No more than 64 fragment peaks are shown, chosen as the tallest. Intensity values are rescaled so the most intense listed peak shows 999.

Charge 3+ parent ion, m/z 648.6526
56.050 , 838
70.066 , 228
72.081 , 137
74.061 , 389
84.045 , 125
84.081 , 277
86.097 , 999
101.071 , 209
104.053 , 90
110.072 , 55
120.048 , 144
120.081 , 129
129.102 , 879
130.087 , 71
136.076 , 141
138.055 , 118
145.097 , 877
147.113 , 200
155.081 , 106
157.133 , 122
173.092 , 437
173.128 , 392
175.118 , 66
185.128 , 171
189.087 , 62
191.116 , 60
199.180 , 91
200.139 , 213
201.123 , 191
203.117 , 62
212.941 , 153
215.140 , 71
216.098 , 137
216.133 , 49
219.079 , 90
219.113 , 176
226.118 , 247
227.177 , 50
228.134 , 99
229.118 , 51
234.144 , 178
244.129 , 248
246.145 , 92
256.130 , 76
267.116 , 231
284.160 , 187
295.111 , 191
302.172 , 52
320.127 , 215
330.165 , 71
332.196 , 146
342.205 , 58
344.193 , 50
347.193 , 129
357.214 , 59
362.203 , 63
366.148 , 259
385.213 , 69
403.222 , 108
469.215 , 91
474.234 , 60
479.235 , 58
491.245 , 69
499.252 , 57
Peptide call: TAM(+15.99)FALLDKPGYEEQSK, 0.90
Monoisotopic mass: 1942.9346 Da | Explained intensity: 56% | Cleavages seen: 7 of 16 | Organism: Fructobacillus tropaeoli
Marked peaks: 70.066: immonium P; 74.061: y1^2; 84.045: immonium E-18; 84.081: immonium K-17; 86.097: immonium L/I; 101.071: immonium Q; 104.053: immonium M; 120.081: immonium F; 129.102: y1-18; 130.087: y1-17; 136.076: immonium Y; 145.097: a2; 147.113: y1; 155.081: b2-18; 173.092: b2; 216.133: y2-18; 234.144: y2; 256.130: b3-64; 320.127: b3; 332.196: int. FAL; 342.205: int. LLD; 344.193: y3-18; 357.214: int. LDK; 362.203: y3; 366.148: int. AM(+15.99)F; 469.215: y8^2; 474.234: b5-64; 479.235: int. M(+15.99)FAL; 491.245: y4

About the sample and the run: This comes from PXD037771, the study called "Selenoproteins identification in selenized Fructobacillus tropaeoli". Sample species: Fructobacillus tropaeoli. Sample details: strain: CRL 2034; material: cell-free extract; medium: MRSf; time: 24 h growth; extract: size-exclusion chromatography selenium peak fraction, trypsin digest. Enzymatic digestion was performed using trypsin. Fragmentation: HCD; instrument: Q Exactive HF.